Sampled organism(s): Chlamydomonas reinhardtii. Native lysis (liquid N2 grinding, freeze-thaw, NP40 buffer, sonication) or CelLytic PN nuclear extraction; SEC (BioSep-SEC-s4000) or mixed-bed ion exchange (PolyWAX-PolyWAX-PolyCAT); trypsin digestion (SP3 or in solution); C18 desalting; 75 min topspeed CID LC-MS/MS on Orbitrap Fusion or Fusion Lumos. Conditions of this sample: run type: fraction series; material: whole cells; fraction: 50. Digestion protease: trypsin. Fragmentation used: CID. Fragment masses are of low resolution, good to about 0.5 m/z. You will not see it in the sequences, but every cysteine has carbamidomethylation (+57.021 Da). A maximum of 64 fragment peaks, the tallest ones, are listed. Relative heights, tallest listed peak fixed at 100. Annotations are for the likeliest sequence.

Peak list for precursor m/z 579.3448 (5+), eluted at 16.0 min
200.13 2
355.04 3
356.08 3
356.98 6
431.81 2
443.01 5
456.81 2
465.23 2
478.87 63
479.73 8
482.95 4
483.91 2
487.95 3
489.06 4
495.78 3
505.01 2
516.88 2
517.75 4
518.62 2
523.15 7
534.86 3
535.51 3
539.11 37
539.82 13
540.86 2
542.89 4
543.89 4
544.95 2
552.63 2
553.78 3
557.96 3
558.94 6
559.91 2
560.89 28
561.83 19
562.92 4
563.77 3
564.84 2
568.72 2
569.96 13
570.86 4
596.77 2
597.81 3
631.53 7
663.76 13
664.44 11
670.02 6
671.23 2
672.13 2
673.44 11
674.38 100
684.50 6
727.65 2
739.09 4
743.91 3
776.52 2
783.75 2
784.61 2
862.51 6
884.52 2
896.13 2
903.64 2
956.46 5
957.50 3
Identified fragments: 478.87 (b11-H2O++), 663.76 (y14++), 664.44 (b7), 862.51 (y9), 776.52 (y16++)
Putative IDs:
- AKPAAPKPAAAKPAAPQPAAPKPAAPKPGPK [90%]
Matched intensity: 20%
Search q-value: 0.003
From protein: Uncharacterized protein (CHLRE_06g285401v5, A0A2K3DPX1)
Taxon: Chlamydomonas reinhardtii
Precursor neutral mass: 2891.688 Da
Order not shown by the fragments: A1-K7, P8-A15, P16-Q17, P18-K22, P23-K31